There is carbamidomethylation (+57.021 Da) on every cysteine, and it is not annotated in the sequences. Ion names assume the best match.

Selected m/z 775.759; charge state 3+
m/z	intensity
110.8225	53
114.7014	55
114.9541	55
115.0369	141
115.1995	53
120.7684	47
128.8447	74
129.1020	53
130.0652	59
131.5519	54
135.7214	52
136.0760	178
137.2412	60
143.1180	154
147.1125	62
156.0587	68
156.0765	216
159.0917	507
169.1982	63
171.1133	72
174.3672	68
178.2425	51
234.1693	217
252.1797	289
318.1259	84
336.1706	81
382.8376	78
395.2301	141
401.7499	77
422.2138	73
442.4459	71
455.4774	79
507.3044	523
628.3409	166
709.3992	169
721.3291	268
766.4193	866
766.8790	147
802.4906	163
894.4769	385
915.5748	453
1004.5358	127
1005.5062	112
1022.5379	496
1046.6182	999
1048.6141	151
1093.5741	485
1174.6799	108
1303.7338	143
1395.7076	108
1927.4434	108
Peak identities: 143.1180 [int GL-CO] | 159.0917 [immonium W] | 171.1133 [int GL] | 234.1693 [y2-H2O] | 252.1797 [y2] | 318.1259 [int MW] | 401.7499 [b8(2+)] | 507.3044 [y5] | 709.3992 [y7] | 766.4193 [y8] | 802.4906 [b8] | 894.4769 [y9] | 915.5748 [b9] | 1005.5062 [y10-NH3] | 1022.5379 [y10] | 1046.6182 [b10] | 1093.5741 [y11] | 1303.7338 [b12]
Rank 1: SPK[Label:13C(6)15N(2)]PLLTGLMWAQQGTTPGTPK[Label:13C(6)15N(2)] [0.90]
Modified residues: a heavy SILAC label on K3 and a heavy SILAC label on K22; Monoisotopic mass: 2324.2533 Da; Matched intensity: 66%; Bonds covered: 10 of 21; Protein match: Mannosyl-oligosaccharide glucosidase (MOGS, Q13724); Residues: 111-132; Protein's organism: Homo sapiens; Order not shown by the fragments: S1-G8, P18-T20, P21-K22

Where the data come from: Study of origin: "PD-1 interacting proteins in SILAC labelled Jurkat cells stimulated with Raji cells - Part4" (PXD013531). The sample was taken from Homo sapiens. Recorded for this sample: strain: Jurkat T cells with heavy-labelled Raji B cells; material: PD-1-OST affinity-purified complexes from cell lysate; extract: Strep-Tactin affinity purification. The protein sample was treated with trypsin for digestion. Instrument of acquisition: Orbitrap Fusion Lumos. Peaks come from MaxQuant's processed lists, in which most multiply charged fragments are given as 1+.